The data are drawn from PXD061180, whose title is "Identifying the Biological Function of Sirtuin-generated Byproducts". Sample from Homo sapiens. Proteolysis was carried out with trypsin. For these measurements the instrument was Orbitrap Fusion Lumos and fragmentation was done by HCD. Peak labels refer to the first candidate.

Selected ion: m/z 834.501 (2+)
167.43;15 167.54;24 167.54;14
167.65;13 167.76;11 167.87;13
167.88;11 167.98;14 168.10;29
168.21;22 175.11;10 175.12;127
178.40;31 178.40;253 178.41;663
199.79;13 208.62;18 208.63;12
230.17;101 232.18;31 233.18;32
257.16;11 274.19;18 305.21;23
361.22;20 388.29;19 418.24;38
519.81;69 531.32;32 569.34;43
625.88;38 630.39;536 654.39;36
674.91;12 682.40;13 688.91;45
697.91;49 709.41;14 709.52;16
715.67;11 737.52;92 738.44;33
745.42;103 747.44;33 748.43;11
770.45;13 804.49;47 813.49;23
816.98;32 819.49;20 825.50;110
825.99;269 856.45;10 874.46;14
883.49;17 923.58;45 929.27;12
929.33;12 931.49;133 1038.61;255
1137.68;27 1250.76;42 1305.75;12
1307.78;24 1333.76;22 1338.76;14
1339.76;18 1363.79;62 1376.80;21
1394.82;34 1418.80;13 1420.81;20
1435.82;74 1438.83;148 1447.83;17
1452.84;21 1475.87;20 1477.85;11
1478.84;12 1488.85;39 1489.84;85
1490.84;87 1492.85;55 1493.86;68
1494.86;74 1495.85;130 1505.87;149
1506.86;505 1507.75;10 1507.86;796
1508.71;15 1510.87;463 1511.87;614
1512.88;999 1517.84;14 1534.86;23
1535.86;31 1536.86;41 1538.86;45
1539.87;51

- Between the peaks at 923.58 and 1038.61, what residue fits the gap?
  Observed 115.03, residue mass 115.03, matched to aspartate (D).

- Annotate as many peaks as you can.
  {"y(1)": 175.12, "y(2)-17": 257.16, "y(2)": 274.19, "whole tag": 305.21, "y(3)": 361.22, "y(4)": 418.24, "y(5)": 531.32, "b(5)^2+": 569.34, "b(6)^2+": 625.88, "y(6)": 630.39, "b(7)^2+": 654.39, "b(8)-18^2+": 688.91, "b(8)^2+": 697.91, "a(1)": 709.52, "b(1)": 737.52, "b(9)-18^2+": 738.44, "y(7)": 745.42, "b(9)^2+": 747.44, "p-18^2+": 825.50, "p-17^2+": 825.99, "y(8)-18": 856.45, "y(8)": 874.46, "b(3)": 923.58, "y(9)": 931.49, "b(4)": 1038.61, "b(5)": 1137.68, "b(6)": 1250.76, "b(7)": 1307.78, "b(8)-18": 1376.80, "b(8)": 1394.82, "b(9)-18": 1475.87}

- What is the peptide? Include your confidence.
  (+304.21)-K(+304.21)GEDVLGSVR [0.99]

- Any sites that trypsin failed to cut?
  Total missed: 1 (after K1).

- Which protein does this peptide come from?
  Methionine--tRNA ligase, cytoplasmic (MARS1, P56192), residues 109 to 118.

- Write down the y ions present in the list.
  y1, y2, y3, y4, y5, y6, y7, y8 and y9.

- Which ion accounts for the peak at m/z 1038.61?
  m/z 1038.61 corresponds to b(4), i.e. the first 4 residues (KGED), charge 1+.